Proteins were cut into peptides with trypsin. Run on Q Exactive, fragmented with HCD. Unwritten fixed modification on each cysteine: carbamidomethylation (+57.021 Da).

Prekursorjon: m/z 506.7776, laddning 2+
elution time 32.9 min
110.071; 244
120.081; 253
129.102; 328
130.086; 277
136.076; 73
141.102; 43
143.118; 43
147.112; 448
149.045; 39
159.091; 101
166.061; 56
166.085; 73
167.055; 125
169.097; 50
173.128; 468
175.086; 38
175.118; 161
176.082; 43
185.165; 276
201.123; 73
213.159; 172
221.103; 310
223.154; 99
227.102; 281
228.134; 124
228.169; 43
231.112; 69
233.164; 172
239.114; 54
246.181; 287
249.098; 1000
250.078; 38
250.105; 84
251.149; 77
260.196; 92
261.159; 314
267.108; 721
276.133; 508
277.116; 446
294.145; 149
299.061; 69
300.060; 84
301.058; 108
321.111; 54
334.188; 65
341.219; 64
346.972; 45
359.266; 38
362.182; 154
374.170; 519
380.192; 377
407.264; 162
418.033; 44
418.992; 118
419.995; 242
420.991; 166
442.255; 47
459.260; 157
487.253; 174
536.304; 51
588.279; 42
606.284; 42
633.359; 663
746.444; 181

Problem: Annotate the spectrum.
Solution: [(147.112, "y1 +K"), (260.196, "y2 +I"), (407.264, "y3 +F"), (536.304, "y4 +E"), (633.359, "y5 +P"), (746.444, "y6 +I"), (442.255, "y7++ +H"), (267.108, "b2 +EH"), (380.192, "b3 +I"), (606.284, "b5 +PE"), (129.102, "y1-H2O"), (130.086, "y1-NH3"), (249.098, "b2-H2O"), (362.182, "b3-H2O"), (588.279, "b5-H2O"), (239.114, "a2"), (223.154, "internal HI-CO"), (227.102, "internal PE"), (233.164, "internal FI-CO"), (251.149, "internal HI"), (261.159, "internal FI"), (277.116, "internal EF"), (374.170, "internal PEF"), (487.253, "internal IPEF"), (110.071, "H immonium"), (120.081, "F immonium")]

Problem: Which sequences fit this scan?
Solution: EHIPEFIK
ID confidence: high, 99%